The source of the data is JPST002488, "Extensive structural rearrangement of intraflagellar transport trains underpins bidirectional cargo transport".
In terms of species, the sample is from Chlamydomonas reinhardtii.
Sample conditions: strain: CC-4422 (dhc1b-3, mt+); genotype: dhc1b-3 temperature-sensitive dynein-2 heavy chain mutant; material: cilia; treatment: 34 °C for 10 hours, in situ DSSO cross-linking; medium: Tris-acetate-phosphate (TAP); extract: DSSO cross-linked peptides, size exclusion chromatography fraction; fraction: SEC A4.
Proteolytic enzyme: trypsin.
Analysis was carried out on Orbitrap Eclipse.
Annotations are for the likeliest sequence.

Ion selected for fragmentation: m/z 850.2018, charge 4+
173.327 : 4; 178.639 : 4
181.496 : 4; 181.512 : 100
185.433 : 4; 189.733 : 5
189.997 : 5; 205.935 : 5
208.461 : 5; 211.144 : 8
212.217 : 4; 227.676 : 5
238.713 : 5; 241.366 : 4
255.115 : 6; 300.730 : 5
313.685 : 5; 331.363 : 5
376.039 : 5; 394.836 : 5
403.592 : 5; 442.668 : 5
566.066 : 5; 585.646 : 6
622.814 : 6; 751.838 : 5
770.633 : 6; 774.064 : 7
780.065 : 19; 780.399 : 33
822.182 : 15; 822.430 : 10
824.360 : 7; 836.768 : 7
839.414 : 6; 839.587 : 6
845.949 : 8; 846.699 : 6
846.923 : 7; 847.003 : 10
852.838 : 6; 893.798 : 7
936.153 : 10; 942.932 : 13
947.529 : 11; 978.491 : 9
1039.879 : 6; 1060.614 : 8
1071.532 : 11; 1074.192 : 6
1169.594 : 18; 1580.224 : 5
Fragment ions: 978.491 (y19^2+), 1071.532 (y20^2+), 1169.594 (y22^2+), 780.065 (y22^3+), 836.768 (y24^3+), 936.153 (y27^3+), 211.144 (b2), 947.529 (b11), 1060.614 (b12), 845.949 (parent-NH3^4+), 780.399 (y22^3+ 13C)
Putative peptide: IPAGPGVQGLGLPVWSDEPVDREGRPVLGGSASK 60% or none of these 40%